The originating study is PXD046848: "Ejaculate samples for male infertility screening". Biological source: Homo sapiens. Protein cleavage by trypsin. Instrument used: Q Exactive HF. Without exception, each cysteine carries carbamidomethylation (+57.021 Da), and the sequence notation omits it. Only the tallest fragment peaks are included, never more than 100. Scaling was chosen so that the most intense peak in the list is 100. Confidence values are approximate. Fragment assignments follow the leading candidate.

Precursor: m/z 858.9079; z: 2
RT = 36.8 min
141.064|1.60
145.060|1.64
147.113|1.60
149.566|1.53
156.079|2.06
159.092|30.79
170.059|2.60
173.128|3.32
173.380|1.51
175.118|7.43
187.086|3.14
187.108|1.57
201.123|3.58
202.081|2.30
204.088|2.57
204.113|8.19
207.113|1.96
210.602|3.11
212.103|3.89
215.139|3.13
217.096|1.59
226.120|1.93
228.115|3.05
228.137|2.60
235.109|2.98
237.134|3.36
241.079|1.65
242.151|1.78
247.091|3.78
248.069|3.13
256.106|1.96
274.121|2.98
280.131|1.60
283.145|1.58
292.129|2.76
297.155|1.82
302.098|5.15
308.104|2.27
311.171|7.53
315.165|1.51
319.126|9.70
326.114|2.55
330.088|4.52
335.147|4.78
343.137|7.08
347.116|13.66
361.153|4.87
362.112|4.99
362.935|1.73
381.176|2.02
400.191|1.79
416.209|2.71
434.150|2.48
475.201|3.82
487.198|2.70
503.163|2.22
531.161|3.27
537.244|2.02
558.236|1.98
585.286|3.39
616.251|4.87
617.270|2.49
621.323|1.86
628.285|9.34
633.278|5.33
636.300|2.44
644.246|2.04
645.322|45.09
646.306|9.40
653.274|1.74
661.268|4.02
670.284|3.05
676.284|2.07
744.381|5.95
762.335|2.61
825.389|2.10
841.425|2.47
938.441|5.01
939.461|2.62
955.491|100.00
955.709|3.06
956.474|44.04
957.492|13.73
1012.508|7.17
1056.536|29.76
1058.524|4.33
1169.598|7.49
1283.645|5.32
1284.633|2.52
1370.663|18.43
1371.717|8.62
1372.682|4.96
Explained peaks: immonium W = 159.09, y1 = 175.12, internal SN = 202.08, internal PN = 212.10, internal LT = 215.14, internal CS = 248.07, internal SNL-H2O = 297.16, internal PNV = 311.17, internal SNL = 315.17, a2 = 319.13, y2 = 335.15, b2 = 347.12, internal CSN = 362.11, y3-H2O = 416.21, b3 = 434.15, b4-NH3 = 531.16, y5-NH3 = 628.29, a5 = 633.28, b5-NH3 = 644.25, y5 = 645.32, b5 = 661.27, y6 = 744.38, b6 = 762.34, y8-NH3 = 938.44, y8 = 955.49, y9 = 1056.54, y10 = 1169.60, y11 = 1283.65, y12 = 1370.66
Matches: {"WCSNLTPNVPNVCR": "probable"}
PTMs: only the fixed ones
Chemical formula: C72H113N23O22S2
Calculated mass: 1715.7872 Da
Mass error: +8.2 ppm
Matched intensity: 58%
Cleavages seen: 9 of 13
Protein match: Sperm acrosome membrane-associated protein 3 (SPACA3, Q8IXA5)
Protein's organism: Homo sapiens
Measured neutral mass: 1715.801 Da
Order not fixed by the main ion series: W1-C2, P7-N8, P10-V12